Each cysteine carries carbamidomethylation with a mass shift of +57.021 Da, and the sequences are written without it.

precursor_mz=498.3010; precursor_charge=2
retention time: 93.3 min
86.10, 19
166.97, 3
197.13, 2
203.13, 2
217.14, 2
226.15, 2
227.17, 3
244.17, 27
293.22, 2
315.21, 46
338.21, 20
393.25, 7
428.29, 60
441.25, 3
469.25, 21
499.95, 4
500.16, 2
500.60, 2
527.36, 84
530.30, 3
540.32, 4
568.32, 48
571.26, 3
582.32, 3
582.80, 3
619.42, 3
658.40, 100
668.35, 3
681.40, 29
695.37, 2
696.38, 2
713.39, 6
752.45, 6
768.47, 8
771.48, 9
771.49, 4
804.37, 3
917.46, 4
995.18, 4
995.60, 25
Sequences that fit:
1. [Gln->pyro-Glu]-QLIMVIAPK (confidence 70%)
2. [Gln->pyro-Glu]-QLLMVIAPK (confidence 25%)
These differ only by I and L, which have the same mass.
Peaks accounted for under the best match:
* 86.10 = imm. L/I
* 197.13 = a2
* 244.17 = y2
* 315.21 = y3
* 338.21 = b3
* 428.29 = y4
* 469.25 = b4
* 527.36 = y5
* 568.32 = b5
* 658.40 = y6
* 681.40 = b6
* 752.45 = b7
* 771.48 = y7
* 995.60 = prec

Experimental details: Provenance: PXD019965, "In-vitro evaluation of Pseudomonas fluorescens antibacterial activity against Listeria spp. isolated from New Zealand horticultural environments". Derived from Pseudomonas fluorescens. Sample conditions: material: cells; medium: BHI broth; time: 24 h growth; extract: whole-cell lysate, tryptic digest. enzyme=trypsin. Instrument: TripleTOF 6600.